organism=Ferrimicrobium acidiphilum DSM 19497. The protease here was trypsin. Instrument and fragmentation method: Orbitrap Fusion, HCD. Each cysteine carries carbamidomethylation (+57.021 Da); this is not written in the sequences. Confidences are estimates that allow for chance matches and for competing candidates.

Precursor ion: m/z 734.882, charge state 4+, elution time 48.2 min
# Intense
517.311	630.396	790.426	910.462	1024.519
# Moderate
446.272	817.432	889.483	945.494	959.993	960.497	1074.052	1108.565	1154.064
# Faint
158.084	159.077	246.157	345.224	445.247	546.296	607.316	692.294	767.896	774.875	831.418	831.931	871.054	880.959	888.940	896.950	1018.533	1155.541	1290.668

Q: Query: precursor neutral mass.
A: (m/z − 1.00728) × 4 = 2935.499 Da.

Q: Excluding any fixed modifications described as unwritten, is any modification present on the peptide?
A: No modification to report.

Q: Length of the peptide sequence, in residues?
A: Length: 28 residues.

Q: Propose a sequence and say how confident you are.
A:
  SALGDVAFLAHHAPFVGEVEVCLATVAR [secure]

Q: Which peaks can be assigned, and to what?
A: 159.077 is b2, 246.157 is y2, 345.224 is y3, 445.247 is y8 2+, 446.272 is y4, 517.311 is y5, 607.316 is b18 3+, 630.396 is y6, 767.896 is b15 2+, 790.426 is y7, 817.432 is b16 2+, 889.483 is y8, 910.462 is b18 2+, 945.494 is b10, 959.993 is b19 2+, 960.497 is b19 2+ iso1, 1018.533 is y9, 1024.519 is b20 2+, 1074.052 is b21 2+, 1154.064 is b22 2+, 1290.668 is b13

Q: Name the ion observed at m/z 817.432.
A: The peak at m/z 817.432 belongs to b16 2+, i.e. the first 16 residues (SALGDVAFLAHHAPFV), charge 2+.

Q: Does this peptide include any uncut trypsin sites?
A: It has none.

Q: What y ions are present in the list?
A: y2, y3, y4, y5, y6, y7, y8 and y9.

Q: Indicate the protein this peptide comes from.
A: ATP synthase epsilon chain (atpC, A0A0D8FWQ8), residues 29 to 56.